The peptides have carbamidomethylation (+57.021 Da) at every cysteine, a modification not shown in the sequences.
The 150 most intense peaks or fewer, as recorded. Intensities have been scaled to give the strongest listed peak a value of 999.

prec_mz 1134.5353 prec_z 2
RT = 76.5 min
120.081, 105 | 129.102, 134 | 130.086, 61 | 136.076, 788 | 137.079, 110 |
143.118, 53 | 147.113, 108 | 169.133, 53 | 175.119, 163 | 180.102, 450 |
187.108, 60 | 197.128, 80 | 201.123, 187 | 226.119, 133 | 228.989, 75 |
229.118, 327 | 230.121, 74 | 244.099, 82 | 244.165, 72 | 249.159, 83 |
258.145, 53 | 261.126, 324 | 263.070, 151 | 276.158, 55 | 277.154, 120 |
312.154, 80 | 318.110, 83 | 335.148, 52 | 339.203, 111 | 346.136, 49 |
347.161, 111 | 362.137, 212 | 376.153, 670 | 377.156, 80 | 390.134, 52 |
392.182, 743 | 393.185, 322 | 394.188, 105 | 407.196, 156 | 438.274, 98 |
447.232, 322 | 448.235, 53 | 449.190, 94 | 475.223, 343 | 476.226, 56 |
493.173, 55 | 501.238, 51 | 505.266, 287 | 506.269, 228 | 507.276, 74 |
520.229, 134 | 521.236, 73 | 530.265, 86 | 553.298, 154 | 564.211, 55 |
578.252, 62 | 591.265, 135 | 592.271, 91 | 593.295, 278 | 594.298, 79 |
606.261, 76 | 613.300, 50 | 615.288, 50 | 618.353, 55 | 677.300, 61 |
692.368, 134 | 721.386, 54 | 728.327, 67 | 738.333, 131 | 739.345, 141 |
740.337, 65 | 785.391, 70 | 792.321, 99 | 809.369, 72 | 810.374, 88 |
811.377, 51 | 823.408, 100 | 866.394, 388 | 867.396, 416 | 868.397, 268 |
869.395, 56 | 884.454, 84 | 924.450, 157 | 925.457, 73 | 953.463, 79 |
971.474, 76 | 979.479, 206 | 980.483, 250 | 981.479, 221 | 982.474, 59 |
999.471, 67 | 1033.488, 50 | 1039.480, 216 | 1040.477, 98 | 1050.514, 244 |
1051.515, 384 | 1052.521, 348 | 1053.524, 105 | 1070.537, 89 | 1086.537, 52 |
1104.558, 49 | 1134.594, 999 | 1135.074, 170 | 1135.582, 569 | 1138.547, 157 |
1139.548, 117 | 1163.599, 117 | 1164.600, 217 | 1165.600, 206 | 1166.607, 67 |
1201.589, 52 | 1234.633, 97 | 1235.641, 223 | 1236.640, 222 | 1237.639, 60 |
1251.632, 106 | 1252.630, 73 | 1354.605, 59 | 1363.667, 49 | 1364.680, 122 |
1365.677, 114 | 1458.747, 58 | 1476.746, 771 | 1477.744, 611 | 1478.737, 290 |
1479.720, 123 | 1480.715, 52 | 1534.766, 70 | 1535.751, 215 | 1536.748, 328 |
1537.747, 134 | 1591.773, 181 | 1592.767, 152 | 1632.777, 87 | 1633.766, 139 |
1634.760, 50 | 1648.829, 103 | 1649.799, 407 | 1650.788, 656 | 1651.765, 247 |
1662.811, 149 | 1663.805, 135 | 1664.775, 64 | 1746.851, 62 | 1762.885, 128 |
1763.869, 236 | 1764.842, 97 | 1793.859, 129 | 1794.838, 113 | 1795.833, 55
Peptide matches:
1. LM[Oxidation]DVMADPQLVDTMVSVMEK (confidence 99%)
Mass error: +0.1 ppm
Residues whose order the peaks leave open: L1-M2, P8-Q9, S16-V17
Assignments: y1 +K at 147.11 | y2 +E at 276.16 | y3 +M at 407.20 | y5 +SV at 593.30 | y6 +V at 692.37 | y7 +M at 823.41 | y8 +T at 924.45 | y9 +D at 1039.48 | y10 +V at 1138.55 | y11 +L at 1251.63 | y13 +PQ at 1476.75 | y14 +D at 1591.77 | y15 +A at 1662.81 | y16 +M at 1793.86 | b2 +LM[Oxidation] at 261.13 | b3 +D at 376.15 | b4 +V at 475.22 | b5 +M at 606.26 | b6 +A at 677.30 | b7 +D at 792.32 | y1-H2O at 129.10 | y1-NH3 at 130.09 | y2-H2O at 258.15 | y13-H2O at 1458.75 | b2-CH4SO at 197.13 | b3-CH4SO at 312.15 | b6-CH4SO at 613.30 | b7-CH4SO at 728.33 | b11-CH4SO at 1165.60 | int(MAD) at 318.11 | int(PQL) at 339.20 | int(M[Oxidation]DV) at 362.14 | int(PQLV) at 438.27 | int(PQLVD) at 553.30 | b3 isotope at 377.16 | b4 isotope at 476.23 | y5 isotope at 594.30 | y8 isotope at 925.46 | y9 isotope at 1040.48 | y10 isotope at 1139.55 | b11-CH4SO isotope at 1166.61 | y11 isotope at 1252.63 | y13 isotope at 1477.74 | y13 2nd isotope at 1478.74 | y14 isotope at 1592.77 | y15 isotope at 1663.81

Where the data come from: Proteolysis was carried out with trypsin. Recorded with HCD fragmentation (instrument: Orbitrap Exploris 480).